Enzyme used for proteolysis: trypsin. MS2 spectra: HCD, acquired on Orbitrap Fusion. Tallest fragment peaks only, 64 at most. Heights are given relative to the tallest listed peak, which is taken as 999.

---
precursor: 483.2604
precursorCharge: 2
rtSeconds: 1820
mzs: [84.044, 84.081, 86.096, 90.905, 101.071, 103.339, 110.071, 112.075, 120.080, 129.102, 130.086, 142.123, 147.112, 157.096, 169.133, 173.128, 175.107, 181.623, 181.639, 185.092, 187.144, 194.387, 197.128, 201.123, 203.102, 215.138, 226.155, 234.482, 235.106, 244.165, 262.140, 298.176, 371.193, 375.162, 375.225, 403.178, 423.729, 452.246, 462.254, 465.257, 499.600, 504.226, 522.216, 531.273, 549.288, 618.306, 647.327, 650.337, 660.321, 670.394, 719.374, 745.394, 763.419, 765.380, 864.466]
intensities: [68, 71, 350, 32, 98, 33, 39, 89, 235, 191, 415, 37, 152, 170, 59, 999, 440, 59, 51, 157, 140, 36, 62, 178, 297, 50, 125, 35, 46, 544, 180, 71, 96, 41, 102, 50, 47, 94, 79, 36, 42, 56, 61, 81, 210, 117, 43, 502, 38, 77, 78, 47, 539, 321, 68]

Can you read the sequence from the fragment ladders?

The uncharged mass of the precursor at m/z 483.2604 (2+) is 964.506 Da.

Stepping through the y ions from the C-terminus, beginning from water plus a proton (19.018):
y1 147.112: +128.094 = K
y2 262.140: +115.028 = D
y3 375.225: +113.085 = L/I
y4 462.254: +87.029 = S
y5 549.288: +87.034 = S
y6 650.337: +101.049 = T
y7 763.419: +113.082 = L/I
y8 864.466: +101.047 = T
From the final y ion to the whole peptide (MH+): 101.05 = T

Peptide matched to the spectrum: TTLTSSLDK, computed mass 964.508 Da. The masses do not tell L from I, so that choice is not read from the ladders.

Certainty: secure
Peaks accounted for:
ion	m/z
y1	147.112
y2	262.140
y3	375.225
y4	462.254
y5	549.288
y6	650.337
y7	763.419
y8	864.466
b2	203.102
y1-H2O	129.102
y1-NH3	130.086
y5-H2O	531.273
y8-H2O++	423.729
b2-H2O	185.092
b3-H2O	298.176
a2	175.107
int. SL-CO	173.128
int. TL-CO	187.144
int. TL-H2O	197.128
int. SL	201.123
int. TL	215.138
Imm-K-NH3	84.081
Imm-L/I	86.096